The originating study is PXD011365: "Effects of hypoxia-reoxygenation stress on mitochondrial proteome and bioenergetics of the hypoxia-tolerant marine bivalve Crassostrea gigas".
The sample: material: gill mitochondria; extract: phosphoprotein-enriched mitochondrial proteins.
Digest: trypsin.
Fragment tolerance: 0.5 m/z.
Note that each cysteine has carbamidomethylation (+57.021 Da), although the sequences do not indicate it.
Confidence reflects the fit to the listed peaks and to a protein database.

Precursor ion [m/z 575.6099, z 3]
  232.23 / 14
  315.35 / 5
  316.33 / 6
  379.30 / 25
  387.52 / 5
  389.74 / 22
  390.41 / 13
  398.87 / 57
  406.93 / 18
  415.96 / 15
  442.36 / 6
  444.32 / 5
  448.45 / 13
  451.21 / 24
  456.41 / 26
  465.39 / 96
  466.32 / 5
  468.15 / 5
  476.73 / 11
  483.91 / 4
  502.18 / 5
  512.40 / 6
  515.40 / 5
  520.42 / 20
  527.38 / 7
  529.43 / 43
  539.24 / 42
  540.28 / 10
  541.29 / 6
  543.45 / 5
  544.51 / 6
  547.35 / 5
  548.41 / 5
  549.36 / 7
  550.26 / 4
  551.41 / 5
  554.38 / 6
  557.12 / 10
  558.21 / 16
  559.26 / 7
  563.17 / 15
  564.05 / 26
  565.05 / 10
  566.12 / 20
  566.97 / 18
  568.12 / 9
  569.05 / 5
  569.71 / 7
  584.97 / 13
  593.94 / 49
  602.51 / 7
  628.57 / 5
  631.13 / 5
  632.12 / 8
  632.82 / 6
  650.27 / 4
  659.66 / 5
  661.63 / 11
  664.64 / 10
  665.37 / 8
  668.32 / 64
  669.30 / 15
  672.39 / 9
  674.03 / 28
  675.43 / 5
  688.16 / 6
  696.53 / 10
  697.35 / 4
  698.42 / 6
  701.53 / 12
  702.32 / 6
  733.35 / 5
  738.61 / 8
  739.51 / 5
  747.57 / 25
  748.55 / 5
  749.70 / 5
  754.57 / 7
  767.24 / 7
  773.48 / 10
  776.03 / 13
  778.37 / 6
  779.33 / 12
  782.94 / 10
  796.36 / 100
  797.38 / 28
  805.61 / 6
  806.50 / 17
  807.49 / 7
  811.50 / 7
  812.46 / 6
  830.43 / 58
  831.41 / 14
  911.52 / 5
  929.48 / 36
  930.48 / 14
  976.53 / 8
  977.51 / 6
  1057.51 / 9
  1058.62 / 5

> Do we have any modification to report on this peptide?
No, none to report.

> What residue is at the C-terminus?
Arginine, written R.

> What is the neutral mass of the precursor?
It comes to 1723.808 Da, via (m/z − 1.00728) × 3.

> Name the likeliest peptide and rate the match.
  RLWTDTGVQECFGR (confident, 99%)

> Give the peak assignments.
232.23 [y2], 379.30 [y3], 539.24 [y4], 668.32 [y5], 796.36 [y6], 398.87 [y6^2], 448.45 [y7^2], 476.73 [y8^2], 527.38 [y9^2], 672.39 [b5], 773.48 [b6], 830.43 [b7], 415.96 [b7^2], 929.48 [b8], 465.39 [b8^2], 1057.51 [b9], 529.43 [b9^2], 593.94 [b10^2], 674.03 [b11^2], 747.57 [b12^2], 650.27 [y5-18], 778.37 [y6-18], 779.33 [y6-17], 406.93 [b7-18^2], 911.52 [b8-18], 520.42 [b9-18^2], 456.41 [b8-18^2 or b3], 584.97 [y10^2 or b10-18^2], 776.03 [b13^2 or y13-18^2], 669.30 [y5 iso1], 797.38 [y6 iso1], 831.41 [b7 iso1], 930.48 [b8 iso1], 1058.62 [b9 iso1]

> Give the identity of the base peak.
The peak at m/z 796.36 is the ion y6, which here means the last 6 residues (QECFGR), charge 1+.

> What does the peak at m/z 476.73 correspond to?
m/z 476.73 = y8^2; the last 8 residues (GVQECFGR), charge 2+.